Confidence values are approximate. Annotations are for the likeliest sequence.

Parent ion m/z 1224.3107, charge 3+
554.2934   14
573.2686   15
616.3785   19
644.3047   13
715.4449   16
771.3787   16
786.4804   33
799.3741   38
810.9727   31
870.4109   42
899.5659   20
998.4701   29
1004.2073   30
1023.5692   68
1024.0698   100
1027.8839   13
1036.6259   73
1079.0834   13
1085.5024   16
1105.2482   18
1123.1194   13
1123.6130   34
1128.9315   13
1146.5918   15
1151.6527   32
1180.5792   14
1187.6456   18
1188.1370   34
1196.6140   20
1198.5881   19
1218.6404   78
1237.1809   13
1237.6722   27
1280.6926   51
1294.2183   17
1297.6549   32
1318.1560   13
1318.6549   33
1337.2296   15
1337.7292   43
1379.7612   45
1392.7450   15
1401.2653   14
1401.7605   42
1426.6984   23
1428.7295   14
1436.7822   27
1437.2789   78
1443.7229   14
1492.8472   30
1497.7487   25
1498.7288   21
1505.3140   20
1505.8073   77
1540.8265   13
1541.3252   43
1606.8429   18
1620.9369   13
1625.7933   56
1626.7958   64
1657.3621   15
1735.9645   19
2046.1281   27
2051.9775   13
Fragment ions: 616.3785 y5; 715.4449 y6 +V; 786.4804 y7 +A; 899.5659 y8 +L; 1036.6259 y9 +H; 1151.6527 y10 +D; 1280.6926 y11 +E; 1379.7612 y12 +V; 1492.8472 y13 +L; 1620.9369 y14 +K; 810.9727 y14^2; 1735.9645 y15 +D; 2046.1281 y18 +PNV; 1023.5692 y18^2; 1123.1194 y20^2 +AQ; 1187.6456 y21^2 +E; 1237.1809 y22^2 +V; 1337.2296 y24^2 +SL; 1401.2653 y25^2 +Q; 1436.7822 y26^2 +A; 1505.3140 y27^2 +H; 1540.8265 y28^2 +A; 799.3741 b8; 870.4109 b9 +A; 998.4701 b10 +Q; 1085.5024 b11 +S; 1198.5881 b12 +L; 1297.6549 b13 +V; 1426.6984 b14 +E; 1497.7487 b15 +A; 1625.7933 b16 +Q; 1146.5918 b22^2; 1318.1560 b25^2 +VED; 1079.0834 y19-17^2; 1392.7450 y25-17^2; 573.2686 b6-18; 644.3047 b7-18; 1180.5792 b12-18; 771.3787 a8; 1218.6404 precursor-17^3; 554.2934 internal PNVDK; 1024.0698 y18^2 isotope; 1123.6130 y20^2 isotope; 1188.1370 y21^2 isotope; 1237.6722 y22^2 isotope; 1318.6549 b25^2 isotope; 1337.7292 y24^2 isotope; 1401.7605 y25^2 isotope; 1437.2789 y26^2 isotope; 1541.3252 y28^2 isotope; 1626.7958 b16 isotope
Rank 1: SSLATMAHAQSLVEAQPNVDKLVEDHLAVQSLIR (99%)
Monoisotopic mass: 3669.9148 Da
Precursor error: -1.2 ppm
Matched intensity: 85%
Cleavages seen: 22 of 33
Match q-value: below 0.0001
Protein: 2-oxoglutarate dehydrogenase complex component E1 (Ogdh, Q60597)
Neutral mass: 3669.910 Da
Order not fixed by the main ion series: S1-M6, P17-V19, Q30-R34

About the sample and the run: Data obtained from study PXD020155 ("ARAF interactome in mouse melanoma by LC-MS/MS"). Sample: Mus musculus. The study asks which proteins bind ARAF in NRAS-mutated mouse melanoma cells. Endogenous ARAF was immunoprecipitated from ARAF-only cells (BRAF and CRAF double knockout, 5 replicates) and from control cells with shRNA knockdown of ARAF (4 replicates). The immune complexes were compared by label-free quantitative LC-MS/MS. Digestion of the proteins employed trypsin. MS instrument: Q Exactive HF-X | fragmentation: HCD.